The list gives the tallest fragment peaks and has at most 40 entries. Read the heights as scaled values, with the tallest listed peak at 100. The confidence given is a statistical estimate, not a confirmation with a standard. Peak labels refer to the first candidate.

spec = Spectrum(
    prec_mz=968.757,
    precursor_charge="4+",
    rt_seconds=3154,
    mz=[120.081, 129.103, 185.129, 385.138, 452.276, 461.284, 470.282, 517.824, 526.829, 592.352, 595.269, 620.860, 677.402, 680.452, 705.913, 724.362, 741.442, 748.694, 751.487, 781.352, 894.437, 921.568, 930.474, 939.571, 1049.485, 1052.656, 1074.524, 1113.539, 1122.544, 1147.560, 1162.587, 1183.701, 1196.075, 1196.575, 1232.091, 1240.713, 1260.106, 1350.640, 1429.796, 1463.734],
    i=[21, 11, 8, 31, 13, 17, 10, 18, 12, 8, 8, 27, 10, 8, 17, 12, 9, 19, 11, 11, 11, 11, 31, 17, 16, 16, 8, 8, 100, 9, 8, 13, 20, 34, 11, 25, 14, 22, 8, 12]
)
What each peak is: 724.362 (y7+) | 1049.485 (y10+ +GMH) | 1162.587 (y11+ +L) | 1350.640 (y13+ +GM) | 1463.734 (y14+ +L) | 930.474 (y17++ +PLW) | 1122.544 (y21++) | 748.694 (y21+++) | 1196.075 (y22++ +F) | 1260.106 (y24++ +GA) | 680.452 (b6+) | 751.487 (b7+ +A) | 939.571 (b9+ +ST) | 470.282 (b9++) | 1052.656 (b10+ +L) | 526.829 (b10++) | 1183.701 (b11+ +M) | 592.352 (b11++) | 1240.713 (b12+ +G) | 620.860 (b12++) | 677.402 (b13++ +L) | 705.913 (b14++ +G) | 741.442 (b15++ +A) | 129.103 (y1-H2O+) | 1113.539 (y21-H2O++) | 921.568 (b9-H2O+) | 461.284 (b9-H2O++) | 517.824 (b10-H2O++) | 385.138 (int. PGDD) | 120.081 (immonium F) | 1196.575 (y22++ iso1)
Best match: TLRIPVASTLMGLGAFPGDDPLWLGMLGMHGTYAANK (prob. 90%)
Modified residues: none
Molecular formula: C175H275N45O48S3
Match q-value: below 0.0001
Protein match: Acetolactate synthase (ilvB-2, Q3V892)
Residues: 229-265
Precursor neutral mass: 3870.999 Da

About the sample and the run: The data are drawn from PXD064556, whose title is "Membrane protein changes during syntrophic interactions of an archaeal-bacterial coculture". Organisms in this study: Nitratidesulfovibrio vulgaris str. Hildenborough and Methanococcus maripaludis S2. Conditions of this sample: material: whole cells; medium: CCMA medium, anaerobic, 37 °C; time: stationary phase. Digestion protease: trypsin. Fragment spectra were generated by HCD and measured on Orbitrap Exploris 480.